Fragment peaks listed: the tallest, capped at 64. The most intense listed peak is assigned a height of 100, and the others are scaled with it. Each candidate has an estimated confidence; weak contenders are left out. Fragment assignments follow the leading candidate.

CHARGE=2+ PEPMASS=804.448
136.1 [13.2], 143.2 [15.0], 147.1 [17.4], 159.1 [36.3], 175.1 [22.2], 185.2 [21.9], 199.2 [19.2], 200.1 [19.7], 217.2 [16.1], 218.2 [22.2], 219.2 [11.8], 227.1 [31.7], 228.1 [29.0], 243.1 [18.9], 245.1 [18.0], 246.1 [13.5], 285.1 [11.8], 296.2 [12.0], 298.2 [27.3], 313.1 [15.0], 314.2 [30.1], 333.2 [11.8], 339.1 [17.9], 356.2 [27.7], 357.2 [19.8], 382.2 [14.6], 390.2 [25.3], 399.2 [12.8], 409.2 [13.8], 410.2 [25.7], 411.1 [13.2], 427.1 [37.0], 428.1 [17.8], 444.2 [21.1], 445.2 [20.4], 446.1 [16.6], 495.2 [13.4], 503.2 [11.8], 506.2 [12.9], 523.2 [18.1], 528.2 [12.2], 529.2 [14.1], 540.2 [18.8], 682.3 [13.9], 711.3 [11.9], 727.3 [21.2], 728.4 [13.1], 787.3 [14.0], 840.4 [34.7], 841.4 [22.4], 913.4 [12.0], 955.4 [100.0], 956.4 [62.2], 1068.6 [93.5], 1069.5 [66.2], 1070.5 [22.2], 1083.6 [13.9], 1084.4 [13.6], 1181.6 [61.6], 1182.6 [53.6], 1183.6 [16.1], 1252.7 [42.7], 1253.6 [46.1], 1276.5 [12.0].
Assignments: 175.1 is y(1) +R, 246.1 is y(2) +A, 333.2 is y(3) +S, 390.2 is y(4) +G, 503.2 is y(5) +L, 727.3 is y(7) +H(+15.99)A, 840.4 is y(8) +L, 955.4 is y(9) +D, 1068.6 is y(10) +L, 1181.6 is y(11) +L, 1252.7 is y(12) +A, 356.2 is b(3) +LNQ, 427.1 is b(4) +A, 540.2 is b(5) +L, 339.1 is b(3)-NH3, 409.2 is b(4)-H2O, 410.2 is b(4)-NH3, 523.2 is b(5)-NH3, 200.1 is a(2), 399.2 is a(4), 728.4 is y(7) M+1, 841.4 is y(8) M+1, 956.4 is y(9) M+1, 1069.5 is y(10) M+1, 1182.6 is y(11) M+1
Top hit: LNQALLDLH(+15.99)ALGSAR [70%]

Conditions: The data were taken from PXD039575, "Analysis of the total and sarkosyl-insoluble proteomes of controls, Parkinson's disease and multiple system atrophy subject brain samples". The sample was prepared from Homo sapiens. The sample: material: post-mortem brain tissue. The protein sample was treated with trypsin for digestion. How were the spectra acquired? On Orbitrap Fusion Lumos, using HCD. Fragment m/z values are accurate only to about 0.5.